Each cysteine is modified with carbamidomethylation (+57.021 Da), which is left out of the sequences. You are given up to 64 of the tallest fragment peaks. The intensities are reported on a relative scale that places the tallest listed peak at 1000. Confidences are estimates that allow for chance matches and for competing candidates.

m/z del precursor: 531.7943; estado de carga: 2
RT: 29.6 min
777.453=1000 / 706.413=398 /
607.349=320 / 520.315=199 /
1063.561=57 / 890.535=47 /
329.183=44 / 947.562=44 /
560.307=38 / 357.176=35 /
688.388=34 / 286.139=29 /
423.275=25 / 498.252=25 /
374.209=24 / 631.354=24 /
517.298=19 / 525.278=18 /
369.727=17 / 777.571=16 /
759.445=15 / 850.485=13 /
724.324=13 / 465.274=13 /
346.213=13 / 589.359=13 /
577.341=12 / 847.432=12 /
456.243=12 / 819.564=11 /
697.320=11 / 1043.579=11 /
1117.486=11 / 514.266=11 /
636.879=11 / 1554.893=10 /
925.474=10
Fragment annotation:
b3: 286.14
a4: 329.18
b4: 357.18
PYL internal: 374.21
b5: 456.24
y9-H2O 2+: 465.27
y4: 520.32
y5: 607.35
y6: 706.41
y7-H2O: 759.45
y7: 777.45
y8: 890.54
y9: 947.56
Top candidate: N[Deamidated]GIAVSPYLK - secure, 99%
Molecular formula: C49H79N11O15
Error: -1.6 ppm
Share of listed intensity explained: 83%
Cleavages seen: 6 of 9
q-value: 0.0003
Protein match: Alpha-L-glutamate ligase-related protein ATP-grasp domain-containing protein (AM587_10017425, W2LLG0)
Taxon: Phytophthora nicotianae
Order not fixed by the main ion series: P7-K10

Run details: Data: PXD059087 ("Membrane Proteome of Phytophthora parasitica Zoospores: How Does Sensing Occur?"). The biological material was derived from Phytophthora nicotianae. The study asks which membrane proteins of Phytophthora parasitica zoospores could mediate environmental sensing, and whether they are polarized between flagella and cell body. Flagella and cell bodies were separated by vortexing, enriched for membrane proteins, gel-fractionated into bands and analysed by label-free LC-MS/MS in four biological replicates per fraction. Recorded for this sample: material: zoospore cell body membrane fraction; time: zoospore stage; medium: V8 liquid medium, then 2% water agar for 7 days, zoospores released in water; extract: membrane-enriched (Mem-PER), SDS-PAGE gel band in-gel tryptic digest. Protease: trypsin. The peptides were measured on timsTOF Pro.